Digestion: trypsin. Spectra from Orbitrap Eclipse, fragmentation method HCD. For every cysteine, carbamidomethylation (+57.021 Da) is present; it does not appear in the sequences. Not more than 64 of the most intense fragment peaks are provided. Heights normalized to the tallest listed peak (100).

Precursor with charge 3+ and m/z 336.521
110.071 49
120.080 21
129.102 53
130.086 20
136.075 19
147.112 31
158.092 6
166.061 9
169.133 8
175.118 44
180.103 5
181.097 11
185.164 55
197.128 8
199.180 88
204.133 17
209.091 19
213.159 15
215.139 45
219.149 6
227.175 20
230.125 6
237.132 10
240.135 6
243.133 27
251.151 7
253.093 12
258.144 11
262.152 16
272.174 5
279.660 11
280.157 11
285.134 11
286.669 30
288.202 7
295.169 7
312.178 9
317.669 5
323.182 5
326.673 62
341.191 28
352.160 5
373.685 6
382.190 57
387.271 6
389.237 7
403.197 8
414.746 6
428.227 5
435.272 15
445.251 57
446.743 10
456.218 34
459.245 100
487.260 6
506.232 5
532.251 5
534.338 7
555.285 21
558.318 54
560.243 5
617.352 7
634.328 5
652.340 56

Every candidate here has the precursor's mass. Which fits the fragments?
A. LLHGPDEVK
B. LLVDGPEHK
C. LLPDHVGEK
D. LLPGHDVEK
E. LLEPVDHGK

E, which is LLEPVDHGK.

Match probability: 99%
Matched peaks:
* 110.071 = H immonium
* 129.102 = y1-H2O
* 130.086 = y1-NH3
* 147.112 = y1
* 199.180 = a2
* 204.133 = y2
* 227.175 = b2
* 317.669 = y6-H2O^2+
* 323.182 = y3-H2O
* 326.673 = y6^2+
* 341.191 = y3
* 352.160 = int VDH
* 382.190 = y7-H2O^2+
* 456.218 = y4
* 506.232 = int PVDHG
* 555.285 = y5
* 634.328 = y6-H2O
* 652.340 = y6